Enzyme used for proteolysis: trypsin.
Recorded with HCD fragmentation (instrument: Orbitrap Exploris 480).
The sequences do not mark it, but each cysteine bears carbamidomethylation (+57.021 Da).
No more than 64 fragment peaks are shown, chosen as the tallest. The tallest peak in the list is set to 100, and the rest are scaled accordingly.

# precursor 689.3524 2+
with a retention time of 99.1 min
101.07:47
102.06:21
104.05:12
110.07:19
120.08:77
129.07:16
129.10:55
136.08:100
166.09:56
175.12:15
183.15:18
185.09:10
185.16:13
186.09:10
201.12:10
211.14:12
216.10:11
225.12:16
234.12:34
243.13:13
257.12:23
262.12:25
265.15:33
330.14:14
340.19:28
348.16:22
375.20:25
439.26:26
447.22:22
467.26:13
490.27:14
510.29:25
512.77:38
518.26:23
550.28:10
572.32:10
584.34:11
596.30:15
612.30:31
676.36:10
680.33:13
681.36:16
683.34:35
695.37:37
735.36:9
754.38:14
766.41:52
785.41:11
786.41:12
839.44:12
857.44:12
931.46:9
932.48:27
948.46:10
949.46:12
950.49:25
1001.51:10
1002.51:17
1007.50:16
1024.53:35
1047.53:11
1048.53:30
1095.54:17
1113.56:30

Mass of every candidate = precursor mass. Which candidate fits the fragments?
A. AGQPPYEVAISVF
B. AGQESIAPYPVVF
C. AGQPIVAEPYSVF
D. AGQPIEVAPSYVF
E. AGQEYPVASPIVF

Candidate D: AGQPIEVAPSYVF. Ion matches (b and y): 6 for A, 6 for B, 9 for C, 13 for D and 5 for E.

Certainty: 0.99
Interpreted peaks: 136.08 imm Y, 120.08 imm F, 166.09 y1, 766.41 b8, 101.07 a2, 695.37 b7, 1024.53 y9, 683.34 y6, 265.15 y2, 612.30 y5, 1113.56 b11, 340.19 int PIE, 932.48 b10-H2O, 439.26 int PIEV, 510.29 int PIEVA, 950.49 b10, 257.12 b3, 447.22 int PSYV, 348.16 int PSY, 102.06 imm E, 183.15 int PI-CO, 1095.54 b11-H2O, 225.12 int IE-H2O, 129.07 b2, 596.30 b6, 330.14 int PSY-H2O, 467.26 b5, 243.13 int IE, 211.14 int PI, 185.09 int PS, 186.09 int GQ